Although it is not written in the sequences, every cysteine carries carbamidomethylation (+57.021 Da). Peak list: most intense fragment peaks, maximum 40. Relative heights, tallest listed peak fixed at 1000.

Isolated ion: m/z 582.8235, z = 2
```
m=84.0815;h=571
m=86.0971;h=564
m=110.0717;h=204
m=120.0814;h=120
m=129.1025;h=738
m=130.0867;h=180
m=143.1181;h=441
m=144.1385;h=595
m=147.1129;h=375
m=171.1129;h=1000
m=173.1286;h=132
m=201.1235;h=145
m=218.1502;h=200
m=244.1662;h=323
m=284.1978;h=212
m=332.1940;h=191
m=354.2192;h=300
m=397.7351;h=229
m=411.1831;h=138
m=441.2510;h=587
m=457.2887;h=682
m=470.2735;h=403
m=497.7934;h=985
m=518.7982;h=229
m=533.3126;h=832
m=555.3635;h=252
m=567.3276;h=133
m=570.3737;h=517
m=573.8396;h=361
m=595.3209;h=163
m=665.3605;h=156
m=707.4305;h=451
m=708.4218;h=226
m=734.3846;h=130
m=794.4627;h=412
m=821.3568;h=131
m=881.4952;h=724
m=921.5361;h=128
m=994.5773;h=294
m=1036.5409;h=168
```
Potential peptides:
#1 KGNSLYAVNAK: 0.90
Mods: none; Molecular formula: C51H85N15O16; Monoisotopic mass: 1163.6299 Da; Mass error: +2.2 ppm; Matched intensity: 23%; Cleavages seen: 6 of 10; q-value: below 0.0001; Observed mass: 1163.632 Da
Fragment ions: 84.08 [immonium K-NH3], 86.10 [immonium L/I], 129.10 [y(1)-H2O], 130.09 [y(1)-NH3], 147.11 [y(1)], 201.12 [y(2)-NH3], 218.15 [y(2)], 332.19 [y(3)], 665.36 [y(6)], 734.38 [b(7)], 1036.54 [y(10)]
Likely also present: VALSSHLGRPK/2 at m/z 582.85, with 171.11 [b(2)], 244.17 [y(2)], 284.20 [b(3)], 457.29 [y(4)], 570.37 [y(5)], 595.32 [b(6)], 707.43 [y(6)], 794.46 [y(7)], 881.50 [y(8)], 994.58 [y(9)]

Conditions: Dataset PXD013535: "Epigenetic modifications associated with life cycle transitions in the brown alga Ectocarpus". The sample analysed here came from Ectocarpus siliculosus. Histones acid-extracted from isolated nuclei, TCA-precipitated, separated on 14% SDS-PAGE; bands excised and digested with trypsin/LysC (or chymotrypsin, ArgC, elastase); nanoLC-MS/MS on Q Exactive HF-X or TripleTOF 6600, Mascot search. Recorded for this sample: strain: Ec32; material: histones from isolated nuclei; extract: acid-extracted histones, SDS-PAGE gel band, protease digest. Proteins were cut into peptides with trypsin. Spectra from Q Exactive HF-X, fragmentation method HCD.